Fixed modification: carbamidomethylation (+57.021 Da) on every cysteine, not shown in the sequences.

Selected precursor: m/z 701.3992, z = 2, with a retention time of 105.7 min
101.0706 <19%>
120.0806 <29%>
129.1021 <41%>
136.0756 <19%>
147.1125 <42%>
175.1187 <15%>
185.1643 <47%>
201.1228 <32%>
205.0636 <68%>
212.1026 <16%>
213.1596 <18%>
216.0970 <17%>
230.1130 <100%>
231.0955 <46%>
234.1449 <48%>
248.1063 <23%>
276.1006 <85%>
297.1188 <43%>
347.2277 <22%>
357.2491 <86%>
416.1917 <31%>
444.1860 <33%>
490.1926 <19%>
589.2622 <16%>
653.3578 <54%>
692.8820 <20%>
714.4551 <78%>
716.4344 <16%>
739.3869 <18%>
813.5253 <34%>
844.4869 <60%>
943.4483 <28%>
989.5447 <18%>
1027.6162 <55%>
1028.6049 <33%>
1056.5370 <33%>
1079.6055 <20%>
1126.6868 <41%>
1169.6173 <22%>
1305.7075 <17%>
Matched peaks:
y3 357.2491
b3 276.1006
y6 714.4551
b2 205.0636
y9 1027.6162
y1 147.1125
y1-H2O 129.1021
y10 1126.6868
y7 813.5253
imm(F) 120.0806
a3 248.1063
p-NH3^2 692.8820
b5 490.1926
b3-CH4SO 212.1026
b6 589.2622
Ranked matches:
1. M[Oxidation]GAVDVVPFIPIK [90%]
Share of listed intensity explained: 45% | Bond coverage: 8 of 12

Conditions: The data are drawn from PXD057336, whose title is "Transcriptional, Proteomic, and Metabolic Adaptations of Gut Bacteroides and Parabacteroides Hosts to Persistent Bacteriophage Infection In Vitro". The protein sample was treated with trypsin for digestion. For these measurements the instrument was Orbitrap Exploris 480 and fragmentation was done by HCD.